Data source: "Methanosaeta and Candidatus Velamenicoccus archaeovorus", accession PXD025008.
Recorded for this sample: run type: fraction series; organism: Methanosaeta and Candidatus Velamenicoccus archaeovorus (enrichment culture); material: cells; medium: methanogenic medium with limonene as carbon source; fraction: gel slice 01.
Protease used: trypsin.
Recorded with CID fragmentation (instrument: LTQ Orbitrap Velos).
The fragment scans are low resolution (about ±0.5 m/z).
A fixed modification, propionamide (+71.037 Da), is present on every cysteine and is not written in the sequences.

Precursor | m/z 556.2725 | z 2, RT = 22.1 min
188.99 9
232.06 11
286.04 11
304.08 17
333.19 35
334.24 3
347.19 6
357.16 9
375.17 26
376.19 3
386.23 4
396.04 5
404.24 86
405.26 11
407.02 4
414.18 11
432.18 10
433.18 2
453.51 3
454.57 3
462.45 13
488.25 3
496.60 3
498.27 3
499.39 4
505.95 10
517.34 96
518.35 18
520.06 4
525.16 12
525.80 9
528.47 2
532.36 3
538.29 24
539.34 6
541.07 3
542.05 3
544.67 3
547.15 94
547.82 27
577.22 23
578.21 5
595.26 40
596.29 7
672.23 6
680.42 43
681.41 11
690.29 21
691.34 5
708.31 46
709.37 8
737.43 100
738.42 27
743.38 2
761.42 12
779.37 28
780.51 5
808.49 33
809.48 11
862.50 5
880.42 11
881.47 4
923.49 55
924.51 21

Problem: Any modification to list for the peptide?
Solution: No reportable modification.

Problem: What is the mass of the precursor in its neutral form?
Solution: It comes to 1110.530 Da, via (m/z − 1.00728) × 2.

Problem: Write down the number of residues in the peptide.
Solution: It contains 11 residues.

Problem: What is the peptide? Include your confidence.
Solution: TSDAGYIATGR [0.99]

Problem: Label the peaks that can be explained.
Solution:
b2	188.99
y2	232.06
b3-H2O	286.04
b3	304.08
y3	333.19
a4	347.19
b4-H2O	357.16
b4	375.17
b4 M+1	376.19
y4-H2O	386.23
y4	404.24
y4 M+1	405.26
b5-H2O	414.18
b5	432.18
b5 M+1	433.18
y9++	462.45
y5-H2O	499.39
y10++	505.95
y5	517.34
y5 M+1	518.35
prec-H2O++	547.15
b6-H2O	577.22
b6-H2O M+1	578.21
b6	595.26
b6 M+1	596.29
y6	680.42
y6 M+1	681.41
b7-H2O	690.29
b7-H2O M+1	691.34
b7	708.31
b7 M+1	709.37
y7	737.43
y7 M+1	738.42
b8-H2O	761.42
b8	779.37
b8 M+1	780.51
y8	808.49
y8 M+1	809.48
b9-H2O	862.50
b9	880.42
b9 M+1	881.47
y9	923.49
y9 M+1	924.51